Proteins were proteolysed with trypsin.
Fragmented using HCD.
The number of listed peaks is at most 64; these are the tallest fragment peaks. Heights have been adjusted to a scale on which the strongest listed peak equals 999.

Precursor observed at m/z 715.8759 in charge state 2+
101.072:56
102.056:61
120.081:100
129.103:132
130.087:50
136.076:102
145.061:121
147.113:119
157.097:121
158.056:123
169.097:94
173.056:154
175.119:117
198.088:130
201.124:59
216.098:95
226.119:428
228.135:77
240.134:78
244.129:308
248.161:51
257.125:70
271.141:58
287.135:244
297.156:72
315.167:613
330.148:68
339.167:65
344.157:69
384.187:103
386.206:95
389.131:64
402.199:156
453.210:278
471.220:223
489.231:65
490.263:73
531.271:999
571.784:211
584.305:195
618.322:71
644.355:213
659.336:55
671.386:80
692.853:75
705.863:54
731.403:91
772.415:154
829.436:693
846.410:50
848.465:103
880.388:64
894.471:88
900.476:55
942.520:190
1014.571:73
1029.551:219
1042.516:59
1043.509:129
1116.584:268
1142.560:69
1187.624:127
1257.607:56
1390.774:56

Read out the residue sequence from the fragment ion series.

Precursor at m/z 715.8759 and 2+, hence neutral mass 1429.737 Da.

With water plus a proton (19.018) as the starting point, the y ladder from the C-terminus reads:
y1 175.119: +156.101 = R
y? 531.271: +356.152 = an unresolved gap
y? 644.355: +113.084 = L/I
y? 772.415: +128.060 = Q
y? 829.436: +57.021 = G
y? 942.520: +113.084 = L/I
y? 1029.551: +87.031 = S
y? 1116.584: +87.033 = S
y? 1187.624: +71.040 = A
From the final y ion to the full peptide (MH+): 243.12 = possibly D + K, or G + W, or R + S (order not shown)

b series, N-terminal end first, starting from the mass of a proton (1.007):
b? 145.061: +144.054 = possibly G + S (order not shown)
b? 244.129: +99.068 = V
b? 315.167: +71.038 = A
b? 402.199: +87.032 = S
b? 489.231: +87.032 = S
b? 659.336: +170.105 = possibly A + V, or G + L/I (order not shown)
b? 900.476: +241.140 = possibly L/I + Q (order not shown)

So far the sequence reads [gap 144.054]VASSLGQL[gap 356.152]R, with masses in place of the unread parts. Read L as L or I.

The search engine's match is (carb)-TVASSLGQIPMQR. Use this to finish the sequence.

(carb)-T weighs 144.053, for the gap of 144.054.
PMQ weighs 356.152, for the gap of 356.152.
Peptide mass: 1429.735 Da (calculated).

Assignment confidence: almost certain
What each peak is: 101.072 (immonium Q), 145.061 (b1), 175.119 (y1), 201.124 (int SL), 226.119 (b2-H2O), 244.129 (b2), 297.156 (b3-H2O), 315.167 (b3), 384.187 (b4-H2O), 386.206 (int SLGQ), 402.199 (b4), 471.220 (b5-H2O), 489.231 (b5), 531.271 (y4), 584.305 (b6-H2O), 644.355 (y5), 659.336 (b7), 772.415 (y6), 829.436 (y7), 900.476 (b9), 942.520 (y8), 1029.551 (y9), 1116.584 (y10), 1187.624 (y11)